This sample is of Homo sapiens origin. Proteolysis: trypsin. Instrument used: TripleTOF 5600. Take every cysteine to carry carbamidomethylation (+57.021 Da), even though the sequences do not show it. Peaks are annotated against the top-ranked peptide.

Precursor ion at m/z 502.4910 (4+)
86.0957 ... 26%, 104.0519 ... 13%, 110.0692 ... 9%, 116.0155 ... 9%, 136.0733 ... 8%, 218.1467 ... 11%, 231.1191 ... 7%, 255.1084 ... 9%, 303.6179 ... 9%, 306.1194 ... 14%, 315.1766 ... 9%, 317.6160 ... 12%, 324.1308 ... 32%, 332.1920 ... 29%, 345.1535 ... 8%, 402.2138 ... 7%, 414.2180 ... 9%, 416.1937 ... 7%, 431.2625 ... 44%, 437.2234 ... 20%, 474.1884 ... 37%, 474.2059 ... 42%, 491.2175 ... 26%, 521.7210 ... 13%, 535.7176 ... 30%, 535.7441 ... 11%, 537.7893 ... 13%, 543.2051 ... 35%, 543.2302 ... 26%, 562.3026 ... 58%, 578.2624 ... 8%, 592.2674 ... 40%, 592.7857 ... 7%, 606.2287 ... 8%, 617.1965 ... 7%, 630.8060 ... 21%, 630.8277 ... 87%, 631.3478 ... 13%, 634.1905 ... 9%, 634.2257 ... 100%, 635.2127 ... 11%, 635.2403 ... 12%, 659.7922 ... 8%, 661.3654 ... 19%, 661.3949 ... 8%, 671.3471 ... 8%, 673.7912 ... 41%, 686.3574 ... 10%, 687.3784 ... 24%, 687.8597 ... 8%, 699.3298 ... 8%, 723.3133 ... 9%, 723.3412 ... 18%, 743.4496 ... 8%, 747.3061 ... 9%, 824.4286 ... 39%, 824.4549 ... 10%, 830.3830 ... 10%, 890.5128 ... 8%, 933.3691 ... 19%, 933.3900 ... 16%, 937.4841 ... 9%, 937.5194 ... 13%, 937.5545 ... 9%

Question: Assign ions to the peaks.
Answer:
mz,ion
218.1467,y2
332.1920,y3
431.2625,y4
562.3026,y5
661.3654,y6
824.4286,y7
937.5194,y8
537.7893,y9 2+
630.8277,y11 2+
687.3784,y12 2+
474.1884,b4
634.2257,b5
317.6160,b5 2+
747.3061,b6
933.3691,b8
535.7176,b9 2+
592.2674,b10 2+
673.7912,b11 2+
723.3412,b12 2+
255.1084,b2-NH3
617.1965,b5-NH3
606.2287,a5
306.1194,int. GEH-H2O
324.1308,int. GEH
416.1937,int. MVNA
86.0957,immonium L/I
104.0519,immonium M
110.0692,immonium H
136.0733,immonium Y

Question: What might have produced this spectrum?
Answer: DRSDCLGEHLYVMVNAK
P(correct): 0.99

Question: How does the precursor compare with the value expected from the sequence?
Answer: Since the calculated m/z is 502.4910, the error works out to 0.0 ppm.

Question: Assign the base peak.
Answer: m/z 634.2257 is identified as b5, representing the first 5 residues (DRSDC), charge 1+.

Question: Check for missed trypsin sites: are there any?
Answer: 1 found, after R2.

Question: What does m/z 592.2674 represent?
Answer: m/z 592.2674 is due to b10 2+, that is, the first 10 residues (DRSDCLGEHL), charge 2+.